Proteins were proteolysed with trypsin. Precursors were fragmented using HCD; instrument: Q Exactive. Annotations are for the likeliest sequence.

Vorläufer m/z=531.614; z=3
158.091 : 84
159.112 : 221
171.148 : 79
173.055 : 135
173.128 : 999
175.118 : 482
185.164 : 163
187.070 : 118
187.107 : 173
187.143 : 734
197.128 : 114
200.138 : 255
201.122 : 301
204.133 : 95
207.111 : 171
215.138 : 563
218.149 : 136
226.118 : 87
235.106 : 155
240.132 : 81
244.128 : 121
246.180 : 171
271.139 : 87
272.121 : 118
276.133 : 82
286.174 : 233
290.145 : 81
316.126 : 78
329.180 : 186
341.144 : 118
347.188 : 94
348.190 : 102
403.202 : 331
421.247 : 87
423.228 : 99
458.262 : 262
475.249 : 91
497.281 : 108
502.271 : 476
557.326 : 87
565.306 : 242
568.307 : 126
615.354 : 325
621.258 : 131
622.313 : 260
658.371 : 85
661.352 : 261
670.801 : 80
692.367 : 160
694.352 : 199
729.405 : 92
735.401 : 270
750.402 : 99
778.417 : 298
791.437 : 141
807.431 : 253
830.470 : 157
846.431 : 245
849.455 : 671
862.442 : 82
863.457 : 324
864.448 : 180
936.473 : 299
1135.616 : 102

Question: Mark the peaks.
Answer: y1 +R at 175.118; y2 +D at 290.145; y4 +FK at 565.306; y5 +E at 694.352; y6 +I at 807.431; y7 +E at 936.473; y9(2+) +AK at 568.307; y11(2+) +SV at 661.352; b2 +DG at 173.055; b3 +V at 272.121; b7(2+) at 329.180; y1-NH3 at 158.091; b4-H2O at 341.144; a3 at 244.128; int VSV at 286.174

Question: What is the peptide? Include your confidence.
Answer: DGVSVAKEIEFKDR
Confidence: confident

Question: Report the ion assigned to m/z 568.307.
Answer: It is y9(2+) at m/z 568.307: the last 9 residues (AKEIEFKDR), charge 2+.

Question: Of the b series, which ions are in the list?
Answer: b2, b3 and b7.

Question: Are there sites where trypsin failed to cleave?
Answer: Count: 2. Location: after K7 and K12.